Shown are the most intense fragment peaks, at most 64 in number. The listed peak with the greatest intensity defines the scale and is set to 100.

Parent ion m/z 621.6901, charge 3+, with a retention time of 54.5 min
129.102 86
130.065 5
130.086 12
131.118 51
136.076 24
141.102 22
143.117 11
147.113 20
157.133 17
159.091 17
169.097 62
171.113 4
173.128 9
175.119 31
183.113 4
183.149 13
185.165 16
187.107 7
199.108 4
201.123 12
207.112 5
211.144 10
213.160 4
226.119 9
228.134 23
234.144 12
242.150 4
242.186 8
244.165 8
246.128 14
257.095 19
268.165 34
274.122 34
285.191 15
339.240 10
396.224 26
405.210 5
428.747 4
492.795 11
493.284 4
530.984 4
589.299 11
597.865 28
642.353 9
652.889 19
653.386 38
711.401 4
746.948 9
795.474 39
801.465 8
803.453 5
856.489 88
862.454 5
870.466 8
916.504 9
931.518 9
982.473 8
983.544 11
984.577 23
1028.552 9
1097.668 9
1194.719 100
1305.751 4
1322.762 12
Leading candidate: LC(+57.02)PAVQPIKPQLITER (confidence 0.99)
Calculated mass: 1862.0448 Da
Share of listed intensity explained: 60%
Cleavages seen: 8 of 15
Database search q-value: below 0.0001
Species: Dreissena polymorpha
Precursor neutral mass: 1862.048 Da
Order not fixed by the main ion series: L1-C2, A4-Q6, P10-I13, T14-E15
Matched peaks:
141.10	PA-CO internal
143.12	AV-CO internal
169.10	PA internal
171.11	AV internal
175.12	y1
183.15	PI-CO internal
211.14	PI internal
226.12	QP internal
228.13	VQ internal
242.15	QL internal
242.19	IK internal
246.13	a2
268.17	PAV internal
274.12	b2
339.24	PIK internal
396.22	PAVQ internal
405.21	y3
428.75	y7^2
492.80	y8^2
597.87	y10^2
652.89	y11-H2O^2
653.39	y11-NH3^2
746.95	y13^2
795.47	y14^2
856.49	y7
862.45	b8-NH3
984.58	y8
1097.67	y9
1194.72	y10
1305.75	y11-NH3

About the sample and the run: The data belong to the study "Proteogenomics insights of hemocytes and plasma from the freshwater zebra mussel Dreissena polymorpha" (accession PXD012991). Species of origin: Dreissena polymorpha. Digest: trypsin. MS instrument: Q Exactive.